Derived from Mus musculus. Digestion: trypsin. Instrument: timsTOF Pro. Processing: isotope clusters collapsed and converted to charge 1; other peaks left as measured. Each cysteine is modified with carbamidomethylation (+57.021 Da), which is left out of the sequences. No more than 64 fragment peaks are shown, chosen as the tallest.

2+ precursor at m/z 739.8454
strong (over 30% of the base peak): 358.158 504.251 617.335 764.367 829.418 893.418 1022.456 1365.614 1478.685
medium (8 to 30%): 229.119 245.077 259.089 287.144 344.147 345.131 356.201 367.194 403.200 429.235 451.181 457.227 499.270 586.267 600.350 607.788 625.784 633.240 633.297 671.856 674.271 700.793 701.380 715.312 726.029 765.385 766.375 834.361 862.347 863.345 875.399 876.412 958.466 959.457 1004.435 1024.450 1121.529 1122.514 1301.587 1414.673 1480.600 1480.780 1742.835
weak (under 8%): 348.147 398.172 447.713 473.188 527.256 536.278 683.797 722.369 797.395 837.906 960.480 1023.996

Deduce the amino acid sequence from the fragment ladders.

The neutral mass calculated from the precursor m/z 739.8454 and charge 2+ is 1477.676 Da.

y-ion ladder, read starting at the C-terminus, from H2O plus a proton (19.018):
y ion 403.200: +384.182 = a gap (residues unknown)
y ion 504.251: +101.051 = T
y ion 617.335: +113.084 = L/I
y ion 764.367: +147.032 = M(+15.99)
y ion 893.418: +129.051 = E
y ion 1022.456: +129.038 = E
y ion 1121.529: +99.073 = V
y ion 1365.614: +244.085 = a gap consistent with D + E, or M(+15.99) + P
Intact peptide (MH+) less the final y ion: 113.07 = L/I

b-ion ladder, read starting at the N-terminus, from a single proton (1.007):
b2 229.119: +228.112 = a gap consistent with D + L/I, or E + V, or M + P
b3 358.158: +129.039 = E
b4 457.227: +99.069 = V
b5 586.267: +129.040 = E
b6 715.312: +129.045 = E
b7 862.347: +147.035 = M(+15.99)

Joining the ladders at b 229.119 and y 1365.614: 115.04 = D

Sequence with mass gaps: LDEVEEM[Oxidation]LT<384.182>. Leu and Ile weigh the same, so both are written L.

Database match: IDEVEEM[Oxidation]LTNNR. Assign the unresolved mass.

NNR accounts for the 384.182 gap (calc. 384.187).
Total: 1477.672 Da calculated, 1477.676 Da from the precursor.

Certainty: 0.99
What each peak is:
- b2, 229.119
- int(DE), 245.077
- int(DEV), 344.147
- b3, 358.158
- y3, 403.200
- a4, 429.235
- b4, 457.227
- int(DEVE), 473.188
- y4, 504.251
- b5, 586.267
- y5, 617.335
- y10++, 625.784
- b6, 715.312
- y6, 764.367
- y7-CH4SO, 829.418
- b7, 862.347
- y7-H2O, 875.399
- y7, 893.418
- y8-H2O, 1004.435
- y8, 1022.456
- y9, 1121.529
- y11-CH4SO, 1301.587
- y11, 1365.614